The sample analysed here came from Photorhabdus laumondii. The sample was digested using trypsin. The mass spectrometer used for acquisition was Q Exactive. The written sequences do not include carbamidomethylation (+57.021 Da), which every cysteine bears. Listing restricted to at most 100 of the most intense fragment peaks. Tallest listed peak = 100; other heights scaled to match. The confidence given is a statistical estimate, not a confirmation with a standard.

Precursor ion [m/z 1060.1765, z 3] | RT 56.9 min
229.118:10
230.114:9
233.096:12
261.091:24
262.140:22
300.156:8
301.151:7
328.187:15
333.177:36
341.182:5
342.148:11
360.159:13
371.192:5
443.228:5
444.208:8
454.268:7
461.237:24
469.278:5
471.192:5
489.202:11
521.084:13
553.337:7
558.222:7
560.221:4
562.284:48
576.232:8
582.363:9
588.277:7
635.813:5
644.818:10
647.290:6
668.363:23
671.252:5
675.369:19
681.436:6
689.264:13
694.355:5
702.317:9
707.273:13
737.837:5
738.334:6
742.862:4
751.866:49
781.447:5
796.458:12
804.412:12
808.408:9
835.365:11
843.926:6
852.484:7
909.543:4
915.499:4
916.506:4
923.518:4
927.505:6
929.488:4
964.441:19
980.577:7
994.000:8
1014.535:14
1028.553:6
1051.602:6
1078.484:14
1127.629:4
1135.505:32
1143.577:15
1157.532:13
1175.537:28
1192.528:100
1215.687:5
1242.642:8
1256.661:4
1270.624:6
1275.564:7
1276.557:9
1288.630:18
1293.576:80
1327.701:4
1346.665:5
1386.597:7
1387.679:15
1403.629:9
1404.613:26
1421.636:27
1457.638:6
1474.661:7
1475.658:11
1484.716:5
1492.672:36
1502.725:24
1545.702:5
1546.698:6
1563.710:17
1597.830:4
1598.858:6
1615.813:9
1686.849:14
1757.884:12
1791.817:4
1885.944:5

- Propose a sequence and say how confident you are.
    EMVESMKPGSVIVDLAAQTGGNCELTQADK (confidence 99%)

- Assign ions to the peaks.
  229.118 [internal-VE], 230.114 [internal-QT], 233.096 [a2], 261.091 [b2], 262.140 [y2], 300.156 [internal-DLA], 301.151 [internal-AQT], 328.187 [internal-IVD], 333.177 [y3], 341.182 [internal-PGSV], 342.148 [b3-H2O], 360.159 [b3], 371.192 [internal-DLAA], 443.228 [y4-H2O], 444.208 [y4-NH3], 454.268 [internal-PGSVI], 461.237 [y4], 471.192 [b4-H2O], 489.202 [b4], 553.337 [internal-PGSVIV], 558.222 [b5-H2O], 562.284 [y5], 576.232 [b5], 588.277 [b11^2+], 635.813 [b12-H2O^2+], 644.818 [b12^2+], 647.290 [y12^2+], 675.369 [y6], 689.264 [b6-H2O], 694.355 [b13^2+], 702.317 [y13-H2O^2+], 707.273 [b6], 737.837 [y14-H2O^2+], 738.334 [y14-H2O^2+ isotope], 742.862 [b14-H2O^2+], 751.866 [b14^2+], 804.412 [y7], 808.408 [b15^2+], 835.365 [b7], 843.926 [b16^2+], 964.441 [y8], 994.000 [b19^2+], 1078.484 [y9], 1135.505 [y10], 1157.532 [b11-H2O], 1175.537 [b11], 1192.528 [y11], 1270.624 [b12-H2O], 1275.564 [y12-H2O], 1276.557 [y12-NH3], 1288.630 [b12], 1293.576 [y12], 1403.629 [y13-H2O], 1404.613 [y13-NH3], 1421.636 [y13], 1474.661 [y14-H2O], 1475.658 [y14-H2O isotope], 1484.716 [b14-H2O], 1492.672 [y14], 1502.725 [b14], 1545.702 [y15-H2O], 1546.698 [y15-H2O isotope], 1563.710 [y15], 1615.813 [b15], 1686.849 [b16], 1757.884 [b17], 1791.817 [y17], 1885.944 [b18]

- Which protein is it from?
  NAD(P) transhydrogenase subunit alpha (pntA, A0A6L9JKW3), residues 270 to 299.

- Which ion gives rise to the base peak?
  The ion at m/z 1192.528 is y11, corresponding to the last 11 residues (GGNCELTQADK), charge 1+.

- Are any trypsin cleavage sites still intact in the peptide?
  There are none.

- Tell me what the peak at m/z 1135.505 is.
  The ion at m/z 1135.505 is y10, corresponding to the last 10 residues (GNCELTQADK), charge 1+.